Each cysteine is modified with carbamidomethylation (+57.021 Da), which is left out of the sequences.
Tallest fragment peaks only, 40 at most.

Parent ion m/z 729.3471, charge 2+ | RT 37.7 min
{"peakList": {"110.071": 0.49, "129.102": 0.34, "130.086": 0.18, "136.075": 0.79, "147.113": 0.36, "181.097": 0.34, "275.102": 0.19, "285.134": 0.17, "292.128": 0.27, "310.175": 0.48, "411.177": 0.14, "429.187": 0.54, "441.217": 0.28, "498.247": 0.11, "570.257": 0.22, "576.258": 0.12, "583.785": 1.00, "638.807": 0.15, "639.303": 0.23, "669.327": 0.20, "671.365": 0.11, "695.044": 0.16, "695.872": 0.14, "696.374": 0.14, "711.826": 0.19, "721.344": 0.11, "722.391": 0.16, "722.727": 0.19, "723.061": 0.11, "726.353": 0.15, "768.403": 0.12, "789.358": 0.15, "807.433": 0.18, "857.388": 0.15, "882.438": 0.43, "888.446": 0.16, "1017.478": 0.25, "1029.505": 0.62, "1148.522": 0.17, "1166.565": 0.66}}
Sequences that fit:
  YQHFNVVEMYK [firm]
Modified residues: none; Chemical formula: C68H96N16O18S; Monoisotopic mass: 1456.6809 Da; Cleavages seen: 9 of 10; Precursor neutral mass: 1456.680 Da; Order not shown by the fragments: Y1-Q2
What each peak is:
immonium H: 110.07
y1-H2O+: 129.10
y1-NH3+: 130.09
immonium Y: 136.08
y1+: 147.11
b2-NH3+: 275.10
internal-HF: 285.13
b2+: 292.13
y2+: 310.18
b3-H2O+: 411.18
b3+: 429.19
y3+: 441.22
internal-HFNV: 498.25
y4+: 570.26
b4+: 576.26
y9++: 583.79
y10-H2O++: 638.81
y10-NH3++: 639.30
y5+: 669.33
y6+: 768.40
y7+: 882.44
b8+: 1017.48
y8+: 1029.51
b9+: 1148.52
y9+: 1166.57

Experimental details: Biological source: Homo sapiens. MS2 fragmentation method: HCD.